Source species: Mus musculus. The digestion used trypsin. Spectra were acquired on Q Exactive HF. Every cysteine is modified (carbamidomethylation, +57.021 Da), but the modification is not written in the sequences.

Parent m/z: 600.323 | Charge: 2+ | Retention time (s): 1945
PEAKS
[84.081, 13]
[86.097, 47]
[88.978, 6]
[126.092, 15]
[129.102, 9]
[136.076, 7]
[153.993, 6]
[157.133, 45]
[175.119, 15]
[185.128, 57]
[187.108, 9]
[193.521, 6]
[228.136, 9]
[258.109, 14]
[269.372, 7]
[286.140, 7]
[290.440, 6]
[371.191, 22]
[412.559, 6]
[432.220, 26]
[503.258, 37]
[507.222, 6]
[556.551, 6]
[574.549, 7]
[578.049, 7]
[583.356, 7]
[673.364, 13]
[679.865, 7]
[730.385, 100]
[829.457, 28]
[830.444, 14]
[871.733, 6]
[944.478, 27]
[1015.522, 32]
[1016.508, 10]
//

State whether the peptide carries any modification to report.
Yep: acetylation on K7.

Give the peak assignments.
86.097 L/I immonium; 126.092 K(ac)-NH3 immonium; 157.133 a2; 175.119 y1; 185.128 b2; 228.136 int. GK(ac); 258.109 int. AAD; 286.140 int. ADV; 371.191 b4; 432.220 y4; 503.258 y5; 673.364 y6; 730.385 y7; 829.457 y8; 944.478 y9; 1015.522 y10

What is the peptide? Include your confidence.
LAADVGK(ac)AGAER
Match probability: 0.99

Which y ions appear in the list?
y1, y4, y5, y6, y7, y8, y9 and y10.

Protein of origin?
ADP/ATP translocase 2 (Slc25a5, P51881), residues 141 to 152.

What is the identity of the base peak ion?
The signal at m/z 730.385 is annotated y7: the last 7 residues (GKAGAER), charge 1+.

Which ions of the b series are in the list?
b2 and b4.